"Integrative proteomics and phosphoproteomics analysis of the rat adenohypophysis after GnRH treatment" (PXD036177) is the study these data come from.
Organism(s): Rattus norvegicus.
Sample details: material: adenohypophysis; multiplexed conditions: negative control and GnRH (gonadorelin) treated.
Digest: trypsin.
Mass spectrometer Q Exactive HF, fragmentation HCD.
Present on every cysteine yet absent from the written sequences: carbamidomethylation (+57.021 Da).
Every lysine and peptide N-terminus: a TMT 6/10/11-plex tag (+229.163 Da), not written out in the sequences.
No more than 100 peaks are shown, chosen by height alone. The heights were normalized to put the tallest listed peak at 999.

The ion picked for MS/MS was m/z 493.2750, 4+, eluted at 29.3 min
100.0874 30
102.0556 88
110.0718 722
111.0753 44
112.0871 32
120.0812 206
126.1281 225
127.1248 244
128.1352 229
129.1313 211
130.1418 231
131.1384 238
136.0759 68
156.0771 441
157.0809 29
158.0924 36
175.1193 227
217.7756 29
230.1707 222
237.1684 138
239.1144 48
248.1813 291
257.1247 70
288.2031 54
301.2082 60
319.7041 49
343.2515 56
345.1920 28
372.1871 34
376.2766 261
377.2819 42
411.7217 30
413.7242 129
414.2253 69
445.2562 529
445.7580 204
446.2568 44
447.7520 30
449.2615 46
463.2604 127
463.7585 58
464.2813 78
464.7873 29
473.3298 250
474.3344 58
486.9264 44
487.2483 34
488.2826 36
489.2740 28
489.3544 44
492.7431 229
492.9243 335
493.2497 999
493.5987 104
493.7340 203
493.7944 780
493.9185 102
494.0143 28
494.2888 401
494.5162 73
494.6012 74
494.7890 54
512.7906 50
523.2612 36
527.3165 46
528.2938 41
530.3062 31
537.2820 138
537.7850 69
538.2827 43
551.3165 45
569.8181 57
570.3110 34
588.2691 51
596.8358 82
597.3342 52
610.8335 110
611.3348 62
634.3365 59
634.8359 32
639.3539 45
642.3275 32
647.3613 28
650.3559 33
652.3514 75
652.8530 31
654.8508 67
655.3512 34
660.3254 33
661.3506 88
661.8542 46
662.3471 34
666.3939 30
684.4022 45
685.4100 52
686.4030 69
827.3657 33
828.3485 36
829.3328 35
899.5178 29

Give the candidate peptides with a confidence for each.
SPHFQVVNEETPK (99%)

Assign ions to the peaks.
376.2766: y1, 473.3298: y2, 237.1684: y2(2+), 414.2253: y12(4+), 551.3165: b3, 413.7242: b5(2+), 463.2604: b6(2+), 512.7906: b7(2+), 569.8181: b8(2+), 634.3365: b9(2+), 685.4100: y4-H2O, 686.4030: y4-NH3, 102.0556: imm(E), 110.0718: imm(H), 120.0812: imm(F), 230.1707: cleaved tag, 126.1281: tag reporter, 127.1248: tag reporter, 128.1352: tag reporter, 129.1313: tag reporter, 130.1418: tag reporter, 131.1384: tag reporter, 111.0753: imm(H) isotope, 377.2819: y1 isotope, 463.7585: b6(2+) isotope, 474.3344: y2 isotope, 634.8359: b9(2+) isotope